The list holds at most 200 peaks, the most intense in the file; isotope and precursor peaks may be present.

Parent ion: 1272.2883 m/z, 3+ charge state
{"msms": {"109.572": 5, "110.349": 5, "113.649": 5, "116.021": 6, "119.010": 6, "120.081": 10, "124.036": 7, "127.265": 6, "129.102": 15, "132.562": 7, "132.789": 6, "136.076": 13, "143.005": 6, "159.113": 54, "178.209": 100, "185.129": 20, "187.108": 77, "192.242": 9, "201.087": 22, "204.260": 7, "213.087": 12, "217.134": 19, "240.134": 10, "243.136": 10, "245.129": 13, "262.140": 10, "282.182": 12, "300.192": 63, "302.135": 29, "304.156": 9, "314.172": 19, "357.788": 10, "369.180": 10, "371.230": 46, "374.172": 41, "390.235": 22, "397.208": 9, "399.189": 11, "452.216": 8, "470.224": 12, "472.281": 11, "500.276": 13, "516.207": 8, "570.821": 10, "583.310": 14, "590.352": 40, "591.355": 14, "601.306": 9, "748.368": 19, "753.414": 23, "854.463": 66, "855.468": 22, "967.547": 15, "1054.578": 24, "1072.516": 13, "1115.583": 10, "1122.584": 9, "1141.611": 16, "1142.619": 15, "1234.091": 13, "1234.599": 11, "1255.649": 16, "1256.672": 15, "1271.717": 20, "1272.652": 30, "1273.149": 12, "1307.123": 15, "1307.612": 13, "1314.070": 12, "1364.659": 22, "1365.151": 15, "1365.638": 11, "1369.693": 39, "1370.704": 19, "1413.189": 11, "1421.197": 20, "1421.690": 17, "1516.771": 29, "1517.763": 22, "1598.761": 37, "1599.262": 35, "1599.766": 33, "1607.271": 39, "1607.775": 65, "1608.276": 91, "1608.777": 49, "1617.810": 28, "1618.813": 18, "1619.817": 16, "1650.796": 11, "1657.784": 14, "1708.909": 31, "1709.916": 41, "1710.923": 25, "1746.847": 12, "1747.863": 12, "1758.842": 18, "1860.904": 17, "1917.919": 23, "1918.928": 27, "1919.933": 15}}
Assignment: SVIAETPFELNFGLSGAYGNETFNNSSITYSLKDK via the M+1 peak, 85%
Calculated monoisotopic mass: 3812.8421 Da; Bonds covered: 21 of 34; Observed mass: 3813.843 Da (M+1 peak)
Ions assigned:
| m/z | ion |
|---|---|
| 1608.276 | y29++ M+2 |
| 187.108 | b2+ |
| 854.463 | y7+ |
| 1607.775 | y29++ M+1 |
| 300.192 | b3+ |
| 159.113 | a2+ |
| 1608.777 | y29++ M+3 |
| 371.230 | b4+ |
| 374.172 | internal-PFE |
| 590.352 | y5+ |
| 1607.271 | y29++ |
| 1369.693 | y12+ |
| 1598.761 | y29-NH3++ |
| 1599.262 | y29-NH3++ M+1 |
| 1599.766 | y29-NH3++ M+2 |
| 1516.771 | y13+ |
| 302.135 | internal-AET |
| 1617.810 | y14+ |
| 1918.928 | y17+ M+1 |
| 1054.578 | y9+ |
| 753.414 | y6+ |
| 1917.919 | y17+ |
| 1517.763 | y13+ M+1 |
| 201.087 | internal-AE |
| 390.235 | y3+ |
| 855.468 | y7+ M+1 |
| 185.129 | internal-IA |
| 1370.704 | y12+ M+1 |
| 314.172 | internal-IAE |
| 217.134 | internal-PF-CO |
| 748.368 | internal-PFELNF |
| 1618.813 | y14+ M+1 |
| 1860.904 | y16+ |
| 1141.611 | y10+ |
| 1619.817 | y14+ M+2 |
| 1255.649 | y11+ |
| 129.102 | y1-H2O+ |
| 1256.672 | y11+ M+1 |
| 967.547 | y8+ |
| 1307.123 | y24++ |
| 1919.933 | y17+ M+2 |
| 1142.619 | y10+ M+1 |
| 1657.784 | y30++ |
| 583.310 | b6-H2O+ |
| 591.355 | y5+ M+1 |
| 500.276 | b5+ |
| 1307.612 | y24++ M+1 |
| 136.076 | Imm-Y |
| 245.129 | internal-PF |
| 1746.847 | y15+ |
| 1747.863 | y15+ M+1 |
| 282.182 | b3-H2O+ |
| 472.281 | a5+ |
| 399.189 | internal-AETP |
| 262.140 | y2+ |
| 120.081 | Imm-F |
| 243.136 | internal-EL |
| 601.306 | internal-PFELN |

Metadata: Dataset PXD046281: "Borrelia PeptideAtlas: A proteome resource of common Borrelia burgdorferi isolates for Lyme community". Taxon: Borreliella burgdorferi. Conditions of this sample: run type: fraction series; strain: B31-5A4; extract: total proteome, high pH reversed-phase fractionation; fraction: fraction 8.